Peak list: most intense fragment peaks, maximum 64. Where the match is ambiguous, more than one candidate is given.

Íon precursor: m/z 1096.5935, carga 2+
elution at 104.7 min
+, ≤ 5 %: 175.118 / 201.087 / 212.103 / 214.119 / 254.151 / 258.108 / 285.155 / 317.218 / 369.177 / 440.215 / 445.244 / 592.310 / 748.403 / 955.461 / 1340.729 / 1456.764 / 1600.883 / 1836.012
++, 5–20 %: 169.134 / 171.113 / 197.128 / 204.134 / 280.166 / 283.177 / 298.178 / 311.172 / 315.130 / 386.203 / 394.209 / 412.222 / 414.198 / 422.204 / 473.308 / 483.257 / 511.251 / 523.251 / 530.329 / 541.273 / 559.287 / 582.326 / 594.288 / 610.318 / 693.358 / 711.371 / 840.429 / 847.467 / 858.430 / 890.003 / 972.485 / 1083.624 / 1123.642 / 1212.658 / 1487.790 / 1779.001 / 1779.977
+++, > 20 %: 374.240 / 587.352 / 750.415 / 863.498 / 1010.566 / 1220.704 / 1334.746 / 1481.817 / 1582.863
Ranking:
1) VAEGGPVTFNPLFLYGGVGLGK [99%]
Modifications: none
Molecular formula: C104H158N24O28
Monoisotopic mass: 2191.1677 Da
Explained intensity: 83%
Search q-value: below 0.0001
Source protein: Chromosomal replication initiator protein DnaA (dnaA, A1B5X3)
Location: 133-154
Organism: Paracoccus denitrificans
Ion assignments: internal PV-CO at 169.134; b2 at 171.113; internal PV at 197.128; internal AE at 201.087; y2 at 204.134; internal NP at 212.103; internal GGV at 214.119; internal GPV at 254.151; internal AEG at 258.108; internal PVT-H2O at 280.166; internal PVT at 298.178; internal GGPV at 311.172; internal AEGG at 315.130; y3 at 317.218; y4 at 374.240; a5 at 386.203; b5 at 414.198; internal PVTF at 445.244; y5 at 473.308; a6 at 483.257; b6 at 511.251; y6 at 530.329; internal PVTFN at 559.287; a7 at 582.326; y7 at 587.352; b7-H2O at 592.310; b7 at 610.318; b8-H2O at 693.358; b8 at 711.371; y8 at 750.415; b9-H2O at 840.429; b9 at 858.430; y9 at 863.498; y17++ at 890.003; b10-NH3 at 955.461; b10 at 972.485; y10 at 1010.566; y11 at 1123.642; y12 at 1220.704; y13 at 1334.746; y14 at 1481.817; y15 at 1582.863; y18 at 1836.012

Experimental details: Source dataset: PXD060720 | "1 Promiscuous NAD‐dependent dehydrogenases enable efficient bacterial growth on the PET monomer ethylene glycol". The sample material stems from Paracoccus denitrificans SD1. Experimental condition: material: cells. Proteins were digested with trypsin. Instrument: Orbitrap Exploris 480; fragmentation: HCD.